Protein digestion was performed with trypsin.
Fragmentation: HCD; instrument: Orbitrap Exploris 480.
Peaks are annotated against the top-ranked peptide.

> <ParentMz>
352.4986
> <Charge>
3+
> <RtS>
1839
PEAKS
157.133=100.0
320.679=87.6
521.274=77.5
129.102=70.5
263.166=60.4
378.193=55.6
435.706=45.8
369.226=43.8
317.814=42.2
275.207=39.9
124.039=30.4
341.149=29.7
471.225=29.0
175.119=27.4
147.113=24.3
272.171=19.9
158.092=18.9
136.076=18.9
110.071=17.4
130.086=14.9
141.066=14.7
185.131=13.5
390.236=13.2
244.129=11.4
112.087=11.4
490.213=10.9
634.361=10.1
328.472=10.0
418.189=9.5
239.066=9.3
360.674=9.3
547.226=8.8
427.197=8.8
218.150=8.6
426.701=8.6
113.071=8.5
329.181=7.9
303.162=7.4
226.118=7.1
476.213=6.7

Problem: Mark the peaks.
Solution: 175.119: y1 | 272.171: y2 | 369.226: y3 | 263.166: y4++ | 320.679: y5++ | 378.193: y6++ | 435.706: y7++ | 471.225: y8++ | 426.701: y7-H2O++ | 427.197: y7-NH3++ | 158.092: a2 | 112.087: imm. R-NH3

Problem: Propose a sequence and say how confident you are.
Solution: NADDDRPPR
Confidence: 99%

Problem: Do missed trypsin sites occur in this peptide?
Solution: No, none.